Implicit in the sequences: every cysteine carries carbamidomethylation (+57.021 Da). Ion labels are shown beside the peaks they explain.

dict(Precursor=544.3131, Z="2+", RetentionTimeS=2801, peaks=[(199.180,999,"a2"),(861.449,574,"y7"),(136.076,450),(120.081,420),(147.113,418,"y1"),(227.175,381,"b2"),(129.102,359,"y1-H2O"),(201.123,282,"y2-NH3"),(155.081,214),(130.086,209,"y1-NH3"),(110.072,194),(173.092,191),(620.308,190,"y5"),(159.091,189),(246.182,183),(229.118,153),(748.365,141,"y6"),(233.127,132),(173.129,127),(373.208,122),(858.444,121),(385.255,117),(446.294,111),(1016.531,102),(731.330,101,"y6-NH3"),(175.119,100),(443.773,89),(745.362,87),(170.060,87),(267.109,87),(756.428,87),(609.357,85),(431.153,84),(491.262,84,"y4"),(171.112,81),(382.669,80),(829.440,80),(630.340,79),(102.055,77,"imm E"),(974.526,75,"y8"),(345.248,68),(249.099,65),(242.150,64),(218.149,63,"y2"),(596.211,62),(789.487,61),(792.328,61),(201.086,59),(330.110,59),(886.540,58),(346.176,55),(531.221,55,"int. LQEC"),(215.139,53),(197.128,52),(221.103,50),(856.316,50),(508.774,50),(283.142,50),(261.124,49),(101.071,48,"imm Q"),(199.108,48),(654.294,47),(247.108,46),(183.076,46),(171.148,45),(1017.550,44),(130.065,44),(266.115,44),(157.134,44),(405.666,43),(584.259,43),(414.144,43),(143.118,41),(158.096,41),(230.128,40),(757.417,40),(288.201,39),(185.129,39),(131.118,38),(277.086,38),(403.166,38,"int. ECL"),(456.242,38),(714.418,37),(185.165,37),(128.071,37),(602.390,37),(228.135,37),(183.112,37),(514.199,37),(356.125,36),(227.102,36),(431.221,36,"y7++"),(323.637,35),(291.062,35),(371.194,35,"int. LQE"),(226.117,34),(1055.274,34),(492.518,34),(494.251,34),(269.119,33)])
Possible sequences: {"LILQECLAK": 0.99}
Formula: C48H86N12O14S
Theoretical neutral mass: 1086.6107 Da
Cleavages seen: 7 of 8
From protein: F-box/WD repeat-containing protein 8 (Fbxw8, Q8BIA4)
Location: 179-187
Measured neutral mass: 1086.612 Da
Residues whose order the peaks leave open: C6-L7
Probable second peptide in the scan: VELDNMPLR (2+, m/z 543.78): 175.119 -> y1; 229.118 -> b2; 288.201 -> y2; 385.255 -> y3; 630.340 -> y5; 745.362 -> y6; 858.444 -> y7

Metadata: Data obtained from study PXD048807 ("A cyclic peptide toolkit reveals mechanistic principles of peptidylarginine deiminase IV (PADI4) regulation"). The biological material was derived from Mus musculus. Conditions of this sample: strain: E14 mouse embryonic stem cells; material: cell lysate; genotype: stable expression of human PADI4; extract: cyclic peptide pull-down. Digestion: trypsin. Fragmentation was carried out by HCD, with Q Exactive as the instrument.